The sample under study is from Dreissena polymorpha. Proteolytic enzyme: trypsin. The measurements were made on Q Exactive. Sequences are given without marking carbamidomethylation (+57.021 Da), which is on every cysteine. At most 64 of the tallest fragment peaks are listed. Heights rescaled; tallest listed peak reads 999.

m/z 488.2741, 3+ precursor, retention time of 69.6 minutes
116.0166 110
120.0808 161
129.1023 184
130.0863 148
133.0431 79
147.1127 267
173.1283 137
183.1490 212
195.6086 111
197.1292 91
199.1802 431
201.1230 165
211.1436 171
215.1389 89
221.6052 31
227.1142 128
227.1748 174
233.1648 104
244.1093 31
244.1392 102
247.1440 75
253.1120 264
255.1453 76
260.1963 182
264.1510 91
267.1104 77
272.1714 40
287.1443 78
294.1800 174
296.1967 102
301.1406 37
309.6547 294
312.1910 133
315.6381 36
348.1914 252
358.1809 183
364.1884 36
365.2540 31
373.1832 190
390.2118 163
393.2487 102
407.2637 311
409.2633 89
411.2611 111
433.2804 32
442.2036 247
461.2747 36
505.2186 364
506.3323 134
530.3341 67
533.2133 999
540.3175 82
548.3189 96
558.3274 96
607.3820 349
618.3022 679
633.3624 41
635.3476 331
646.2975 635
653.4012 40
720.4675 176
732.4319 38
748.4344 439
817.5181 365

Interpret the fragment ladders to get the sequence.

A precursor at m/z 488.2741 with charge 3+ means a neutral mass of 1461.800 Da.

Reading from the C-terminal end, the y series starts at water plus a proton (19.018):
y1 147.1127: +128.0949 = K
y2 260.1963: +113.0836 = L/I
y3 407.2637: +147.0674 = F
y4 506.3323: +99.0686 = V
y5 607.3820: +101.0497 = T
y6 720.4675: +113.0855 = L/I
y7 817.5181: +97.0506 = P
What is left from the last y ion to MH+: 645.29 = an unread stretch

b ladder (N-terminus first), start = proton (1.007):
b2 244.1392: +243.1319 = a gap that could be D + K, or R + S
b3 373.1832: +129.0440 = E
b4 533.2133: +160.0301 = C(+57.02)
b5 646.2975: +113.0842 = L/I

Reading, N- to C-terminus: <gap 243.1319>ECLPLTVFLK (unresolved stretches are given as masses). L is written for L/I.

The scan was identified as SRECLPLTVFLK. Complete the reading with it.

- SR: calculated 243.133, observed 243.1319
Its calculated mass is 1461.801 Da, and the precursor gives 1461.800.

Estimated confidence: high
Peaks accounted for: b(4) 533.2133, a(5) 618.3022, b(5) 646.2975, y(7) 817.5181, a(4) 505.2186, y(5) 607.3820, y(3) 407.2637, y(1) 147.1127, int. TVF 348.1914, b(3) 373.1832, y(1)-H2O 129.1023, y(2) 260.1963, y(6) 720.4675, int. PLT-H2O 294.1800, Imm-F 120.0808, y(1)-NH3 130.0863, y(4) 506.3323, int. PLT 312.1910, b(2)-NH3 227.1142, int. PLTV 411.2611, b(2) 244.1392, int. PLTVF 558.3274, y(7)++ 409.2633, Imm-C(cam) 133.0431, b(4)++ 267.1104, int. LTVF 461.2747